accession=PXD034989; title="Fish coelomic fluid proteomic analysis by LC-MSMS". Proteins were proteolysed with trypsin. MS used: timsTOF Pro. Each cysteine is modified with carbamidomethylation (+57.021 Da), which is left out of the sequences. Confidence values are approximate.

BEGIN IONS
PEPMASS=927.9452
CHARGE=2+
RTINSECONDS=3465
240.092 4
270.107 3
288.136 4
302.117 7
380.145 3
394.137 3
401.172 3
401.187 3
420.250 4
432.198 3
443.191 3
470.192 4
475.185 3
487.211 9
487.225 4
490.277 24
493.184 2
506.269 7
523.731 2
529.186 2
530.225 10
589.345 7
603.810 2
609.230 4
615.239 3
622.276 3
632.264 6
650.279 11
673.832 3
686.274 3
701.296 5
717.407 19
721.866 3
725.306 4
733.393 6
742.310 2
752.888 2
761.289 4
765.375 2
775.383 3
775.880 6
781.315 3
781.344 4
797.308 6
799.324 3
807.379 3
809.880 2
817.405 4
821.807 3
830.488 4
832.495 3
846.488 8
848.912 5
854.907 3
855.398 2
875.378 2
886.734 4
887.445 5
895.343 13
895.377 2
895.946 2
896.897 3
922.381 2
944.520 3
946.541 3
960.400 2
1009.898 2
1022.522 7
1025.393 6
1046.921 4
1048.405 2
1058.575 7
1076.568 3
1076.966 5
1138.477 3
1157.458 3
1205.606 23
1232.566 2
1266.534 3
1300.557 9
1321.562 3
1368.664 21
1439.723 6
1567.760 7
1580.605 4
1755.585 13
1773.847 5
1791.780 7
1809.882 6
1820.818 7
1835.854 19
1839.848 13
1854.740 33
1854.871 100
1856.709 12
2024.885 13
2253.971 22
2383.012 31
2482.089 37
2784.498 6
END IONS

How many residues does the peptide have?
16 residues in total.

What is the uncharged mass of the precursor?
Result 1853.876 Da; calc: (m/z − 1.00728) × 2.

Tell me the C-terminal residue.
Arginine [R].

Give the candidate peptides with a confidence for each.
GTEQAYM(ox)NNIQVAMLR
Chance of being right: 99%

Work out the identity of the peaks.
1854.871 = precursor, 490.277 = y4, 1205.606 = y10, 1368.664 = y11, 717.407 = y6, 650.279 = b6, 487.211 = b5, 1058.575 = y9, 589.345 = y5, 1567.760 = y13, 797.308 = b7, 775.880 = y13-NH3++, 632.264 = b6-H2O, 1025.393 = b9, 848.912 = y14++, 830.488 = y7, 1138.477 = b10, 270.107 = b3-H2O, 1266.534 = b11, 944.520 = y8, 622.276 = a6, 895.946 = precursor-CH4SO++

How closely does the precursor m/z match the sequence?
A theoretical m/z of 927.9455 puts the error at -0.3 ppm.

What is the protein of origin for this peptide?
Class I histocompatibility antigen, F10 alpha chain-like (LOC113119793, A0A6P6RIE7, Carassius auratus), residues 83 to 98 (other genes whose proteins hold it: 1).

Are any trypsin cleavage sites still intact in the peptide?
Count: 0.

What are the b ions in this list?
b5, b6, b7, b9, b10 and b11.